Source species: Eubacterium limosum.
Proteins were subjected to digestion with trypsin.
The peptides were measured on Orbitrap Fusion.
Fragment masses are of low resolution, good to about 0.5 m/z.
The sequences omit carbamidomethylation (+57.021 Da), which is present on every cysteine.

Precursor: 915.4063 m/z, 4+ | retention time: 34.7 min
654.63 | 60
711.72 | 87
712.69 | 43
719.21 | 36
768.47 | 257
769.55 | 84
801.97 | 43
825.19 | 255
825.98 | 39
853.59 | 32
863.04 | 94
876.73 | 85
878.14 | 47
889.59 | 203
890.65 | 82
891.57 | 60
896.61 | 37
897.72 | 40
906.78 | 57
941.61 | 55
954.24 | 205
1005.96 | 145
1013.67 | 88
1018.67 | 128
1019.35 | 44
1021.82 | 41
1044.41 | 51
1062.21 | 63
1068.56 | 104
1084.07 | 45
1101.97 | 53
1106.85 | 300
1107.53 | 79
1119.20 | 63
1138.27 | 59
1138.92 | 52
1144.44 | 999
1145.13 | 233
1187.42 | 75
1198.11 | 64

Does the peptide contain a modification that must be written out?
Yes, it is modified: oxidation on M21.

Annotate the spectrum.
768.47 y13^2
825.19 y14^2 +L
889.59 y15^2 +E
954.24 y16^2 +E
1018.67 y17^2 +E
1198.11 y20^2 +DDE
1068.56 y26^3
1106.85 y27^3 +D
1144.44 y28^3 +L
876.73 b14^2
941.61 b15^2 +E
1005.96 b16^2 +E
1119.20 b18^2 +LI

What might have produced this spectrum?
VELDYDREDEDDEEEELIDDM(+15.99)IKDDITNVK
Confidence in the match: near certain

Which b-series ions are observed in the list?
b14, b15, b16 and b18.

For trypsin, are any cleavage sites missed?
2 in total, after R7 and K23.